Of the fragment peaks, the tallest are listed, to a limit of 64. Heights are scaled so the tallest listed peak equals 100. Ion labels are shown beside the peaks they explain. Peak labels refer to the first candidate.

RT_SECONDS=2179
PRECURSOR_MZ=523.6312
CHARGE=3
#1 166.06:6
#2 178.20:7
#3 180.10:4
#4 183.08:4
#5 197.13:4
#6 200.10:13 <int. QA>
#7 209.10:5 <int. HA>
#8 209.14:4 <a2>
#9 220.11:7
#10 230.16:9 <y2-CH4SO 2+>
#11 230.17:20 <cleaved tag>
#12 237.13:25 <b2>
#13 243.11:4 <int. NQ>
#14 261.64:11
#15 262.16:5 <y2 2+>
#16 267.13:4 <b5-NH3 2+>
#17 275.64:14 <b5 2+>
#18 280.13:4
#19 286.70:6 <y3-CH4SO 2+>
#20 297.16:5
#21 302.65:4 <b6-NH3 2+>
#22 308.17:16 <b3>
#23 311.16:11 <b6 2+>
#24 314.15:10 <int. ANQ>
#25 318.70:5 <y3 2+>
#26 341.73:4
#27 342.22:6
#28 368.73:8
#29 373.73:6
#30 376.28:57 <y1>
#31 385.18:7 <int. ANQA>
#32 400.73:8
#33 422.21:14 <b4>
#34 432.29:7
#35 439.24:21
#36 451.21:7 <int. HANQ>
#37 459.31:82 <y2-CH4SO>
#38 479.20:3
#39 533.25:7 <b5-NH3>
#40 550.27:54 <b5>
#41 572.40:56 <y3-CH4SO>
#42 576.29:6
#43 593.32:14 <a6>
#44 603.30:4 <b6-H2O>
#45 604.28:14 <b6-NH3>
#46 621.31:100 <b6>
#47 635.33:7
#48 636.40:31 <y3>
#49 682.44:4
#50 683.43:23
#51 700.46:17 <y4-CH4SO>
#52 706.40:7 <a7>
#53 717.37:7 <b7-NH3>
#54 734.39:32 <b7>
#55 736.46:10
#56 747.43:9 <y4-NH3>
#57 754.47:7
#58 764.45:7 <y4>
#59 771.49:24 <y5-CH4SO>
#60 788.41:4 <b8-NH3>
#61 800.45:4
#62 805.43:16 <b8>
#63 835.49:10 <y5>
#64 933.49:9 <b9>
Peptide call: VHANQAIAQLM[Oxidation]K[TMT6plex]
Conf.: 99%
Mods: oxidation on M11 and a TMT 6/10/11-plex tag on K12
Share of listed intensity explained: 81%
Cleavages seen: 10 of 11
Measured neutral mass: 1567.872 Da

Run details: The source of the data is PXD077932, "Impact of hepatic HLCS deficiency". The sample was sourced from Mus musculus. The sample: run type: fraction series; material: liver; genotype: Hlcs floxed; time: 24 h fasted; tmt mix: eGFP-injected control and iCre-injected Hlcs liver knockout; fraction: 14. The proteins underwent trypsin digestion. How were the spectra acquired? On Orbitrap Fusion Lumos, using HCD.